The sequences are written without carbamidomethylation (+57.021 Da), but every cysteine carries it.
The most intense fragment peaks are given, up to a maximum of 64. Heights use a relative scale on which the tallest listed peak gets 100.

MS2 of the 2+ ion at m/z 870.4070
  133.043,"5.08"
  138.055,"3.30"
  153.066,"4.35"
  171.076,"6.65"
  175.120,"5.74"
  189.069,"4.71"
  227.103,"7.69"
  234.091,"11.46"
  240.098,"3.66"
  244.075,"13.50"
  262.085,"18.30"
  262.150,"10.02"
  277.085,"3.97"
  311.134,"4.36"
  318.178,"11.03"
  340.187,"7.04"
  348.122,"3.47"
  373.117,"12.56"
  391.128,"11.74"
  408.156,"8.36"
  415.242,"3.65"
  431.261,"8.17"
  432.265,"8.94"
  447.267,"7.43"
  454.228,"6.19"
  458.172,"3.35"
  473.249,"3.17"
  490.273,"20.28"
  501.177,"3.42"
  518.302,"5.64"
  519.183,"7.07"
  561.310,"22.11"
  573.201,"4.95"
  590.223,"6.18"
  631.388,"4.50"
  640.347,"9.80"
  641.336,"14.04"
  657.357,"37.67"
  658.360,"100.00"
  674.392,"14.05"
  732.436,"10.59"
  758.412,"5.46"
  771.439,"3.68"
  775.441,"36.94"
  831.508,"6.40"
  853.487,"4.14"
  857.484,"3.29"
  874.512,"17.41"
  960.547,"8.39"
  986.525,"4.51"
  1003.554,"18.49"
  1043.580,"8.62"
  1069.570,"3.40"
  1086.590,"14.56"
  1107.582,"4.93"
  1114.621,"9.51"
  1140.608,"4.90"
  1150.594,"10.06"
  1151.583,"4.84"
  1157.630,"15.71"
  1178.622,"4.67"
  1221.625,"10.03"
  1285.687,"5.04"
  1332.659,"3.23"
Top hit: CTEQAM[+15.9949]EVTLAGK[+43.0058]SR (strong, 90%)
Modifications: oxidation on M6 and carbamylation on K13
Theoretical neutral mass: 1738.7978 Da
Precursor mass error: +0.9 ppm
Matched intensity: 49%
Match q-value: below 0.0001
Protein: Uncharacterized protein (DPMN_145644, A0A9D4J1D9)
Protein's organism: Dreissena polymorpha
Observed mass: 1738.799 Da
Order not shown by the fragments: C1-T2, G12-K13
Explained peaks: a1 at 133.043, y1 at 175.120, a2 at 234.091, b2-H2O at 244.075, b2 at 262.085, y2 at 262.150, internal M[+15.9949]E at 277.085, internal AM[+15.9949]E at 348.122, b3-H2O at 373.117, b3 at 391.128, y3-H2O at 415.242, y4-NH3 at 473.249, y4 at 490.273, b4-H2O at 501.177, b4 at 519.183, y5 at 561.310, b5-NH3 at 573.201, b5 at 590.223, y6 at 674.392, y7-NH3 at 758.412, y7 at 775.441, y8-NH3 at 857.484, y8 at 874.512, y9-NH3 at 986.525, y9 at 1003.554, y10-CH4SO at 1086.590, y10 at 1150.594, y11-CH4SO at 1157.630, y11 at 1221.625, y12-CH4SO at 1285.687, y12-NH3 at 1332.659

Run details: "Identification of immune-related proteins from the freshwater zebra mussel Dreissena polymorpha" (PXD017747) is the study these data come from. Taxon: Dreissena polymorpha. Digestion: trypsin. Data acquired on Q Exactive HF.